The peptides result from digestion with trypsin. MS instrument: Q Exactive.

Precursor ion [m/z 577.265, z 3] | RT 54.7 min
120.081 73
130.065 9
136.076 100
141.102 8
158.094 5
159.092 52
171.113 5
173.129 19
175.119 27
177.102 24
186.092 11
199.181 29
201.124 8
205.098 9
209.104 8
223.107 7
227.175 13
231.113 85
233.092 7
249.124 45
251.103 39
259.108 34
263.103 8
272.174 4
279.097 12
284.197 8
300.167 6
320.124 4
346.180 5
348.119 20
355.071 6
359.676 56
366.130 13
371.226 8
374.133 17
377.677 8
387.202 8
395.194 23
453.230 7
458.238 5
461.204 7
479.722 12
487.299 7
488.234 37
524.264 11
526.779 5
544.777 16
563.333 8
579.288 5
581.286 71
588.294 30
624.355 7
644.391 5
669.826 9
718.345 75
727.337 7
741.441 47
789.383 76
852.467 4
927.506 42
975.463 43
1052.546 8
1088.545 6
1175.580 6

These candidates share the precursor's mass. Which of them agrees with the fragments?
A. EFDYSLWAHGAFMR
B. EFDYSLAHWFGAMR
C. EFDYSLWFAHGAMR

(A)
How many b and y ions does each candidate match? 16 for A, 10 for B and 11 for C.

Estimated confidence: firm
Fragment assignments: 136.076 immonium Y, 789.383 y7, 718.345 y6, 120.081 immonium F, 581.286 y5, 359.676 y6 2+, 159.092 immonium W, 249.124 a2, 975.463 y8, 251.103 internal-YS, 488.234 y8 2+, 259.108 b2-H2O, 588.294 y10 2+, 175.119 y1, 395.194 y7 2+, 348.119 internal-DYS-H2O, 173.129 internal-SL-CO, 374.133 b3-H2O, 544.777 y9 2+, 366.130 internal-DYS, 479.722 y8-NH3 2+, 279.097 internal-DY, 524.264 y4, 669.826 y11 2+, 387.202 internal-SLW, 209.104 internal-AH, 201.124 internal-SL, 263.103 internal-FD, 453.230 y3, 223.107 internal-YS-CO, 727.337 y12 2+, 233.092 internal-YS-H2O, 1088.545 y9, 1175.580 y10, 458.238 internal-SLWA, 579.288 y10-H2O 2+, 158.094 y1-NH3